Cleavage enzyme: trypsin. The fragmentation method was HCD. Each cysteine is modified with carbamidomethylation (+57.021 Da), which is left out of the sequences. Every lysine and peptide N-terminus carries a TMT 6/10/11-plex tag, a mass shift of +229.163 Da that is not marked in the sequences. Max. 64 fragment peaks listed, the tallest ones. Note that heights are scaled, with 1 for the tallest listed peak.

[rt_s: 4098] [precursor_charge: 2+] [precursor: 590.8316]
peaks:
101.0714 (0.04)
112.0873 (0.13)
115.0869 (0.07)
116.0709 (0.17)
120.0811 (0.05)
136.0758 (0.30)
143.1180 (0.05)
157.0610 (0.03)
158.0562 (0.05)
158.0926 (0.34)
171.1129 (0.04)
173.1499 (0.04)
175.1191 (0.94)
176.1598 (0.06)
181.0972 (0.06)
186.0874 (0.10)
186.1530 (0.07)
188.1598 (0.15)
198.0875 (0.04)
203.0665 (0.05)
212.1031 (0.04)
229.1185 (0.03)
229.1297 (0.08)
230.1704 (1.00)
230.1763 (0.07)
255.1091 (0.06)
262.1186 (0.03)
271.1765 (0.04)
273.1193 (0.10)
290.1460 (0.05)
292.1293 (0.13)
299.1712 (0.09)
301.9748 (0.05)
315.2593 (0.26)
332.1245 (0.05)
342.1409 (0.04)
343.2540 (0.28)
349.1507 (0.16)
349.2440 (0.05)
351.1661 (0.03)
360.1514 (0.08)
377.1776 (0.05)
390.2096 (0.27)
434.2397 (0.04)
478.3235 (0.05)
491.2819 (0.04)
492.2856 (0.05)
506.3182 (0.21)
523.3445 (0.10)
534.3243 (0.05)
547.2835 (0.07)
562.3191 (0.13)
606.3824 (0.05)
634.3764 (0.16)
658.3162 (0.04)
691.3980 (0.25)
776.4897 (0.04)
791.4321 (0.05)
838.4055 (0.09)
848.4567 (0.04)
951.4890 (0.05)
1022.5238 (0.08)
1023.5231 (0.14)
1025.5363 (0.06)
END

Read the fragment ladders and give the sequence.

The neutral mass of the precursor (m/z 590.8316, 2+) is 1179.649 Da.

y ions in order from the C-terminus, measured from water plus a proton (19.018):
y1 175.1191: +156.1013 = R
y2 290.1460: +115.0269 = D
y3 377.1776: +87.0316 = S
y5 547.2835: +170.1059 = possibly A + V, or G + L/I (order not shown)
y7 838.4055: +291.1220 = possibly Q + Y (order not shown)
Mass difference, last y ion to MH+: 342.25 = L/I with the terminal +229.16

The b-ion series, read from the N-terminus, with a start of 1.007 (one proton):
b1 343.2540: +342.2467 = L/I with the terminal +229.16
b2 506.3182: +163.0642 = Y
b3 634.3764: +128.0582 = Q
b4 691.3980: +57.0216 = G

Given the precursor mass, the b ion at 691.3980 and the y ion at 377.1776 break bonds that are 113.09 apart: L/I

This spectrum was matched to LYQGLSDR, which has a computed mass of 1179.645 Da. These steps cannot tell L from I.

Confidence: confident, 99%
What each peak is:
y1 175.12
y2 290.15
y3 377.18
y5 547.28
y7 838.41
b1 343.25
b2 506.32
b3 634.38
b4 691.40
y1-NH3 158.09
y2-NH3 273.12
y3-NH3 360.15
y6-NH3 658.32
a1 315.26
a2 478.32
a3 606.38
int(GL-CO) 143.12
int(GL) 171.11
int(QG) 186.09
int(SD) 203.07
int(YQ) 292.13
int(QGL) 299.17
int(YQG) 349.15
imm. Q 101.07
imm. R-NH3 112.09
imm. Y 136.08
intact tag 230.17